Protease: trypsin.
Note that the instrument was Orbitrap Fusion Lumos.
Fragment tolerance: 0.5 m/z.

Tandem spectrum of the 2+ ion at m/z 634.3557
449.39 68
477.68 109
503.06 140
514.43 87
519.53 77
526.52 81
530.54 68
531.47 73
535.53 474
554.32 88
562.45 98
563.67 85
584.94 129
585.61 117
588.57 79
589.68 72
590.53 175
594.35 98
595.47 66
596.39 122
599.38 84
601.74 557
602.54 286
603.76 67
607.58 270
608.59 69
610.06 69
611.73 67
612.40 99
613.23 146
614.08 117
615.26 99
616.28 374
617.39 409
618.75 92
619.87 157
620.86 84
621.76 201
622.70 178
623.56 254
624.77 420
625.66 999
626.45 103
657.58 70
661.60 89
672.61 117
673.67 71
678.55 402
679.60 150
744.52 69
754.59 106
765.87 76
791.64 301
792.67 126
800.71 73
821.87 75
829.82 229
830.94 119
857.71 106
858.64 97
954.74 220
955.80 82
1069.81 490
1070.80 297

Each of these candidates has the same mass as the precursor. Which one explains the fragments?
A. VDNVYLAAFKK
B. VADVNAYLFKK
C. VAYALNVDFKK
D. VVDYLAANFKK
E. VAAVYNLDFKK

Answer: D

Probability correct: 99%
Assigned peaks: 449.39 is a4, 519.53 is y4-NH3, 535.53 is y9²⁺, 590.53 is b5, 607.58 is y5, 608.59 is y5 13C, 625.66 is parent-H2O²⁺, 661.60 is b6, 678.55 is y6, 679.60 is y6 13C, 791.64 is y7, 792.67 is y7 13C, 954.74 is y8, 955.80 is y8 13C, 1069.81 is y9, 1070.80 is y9 13C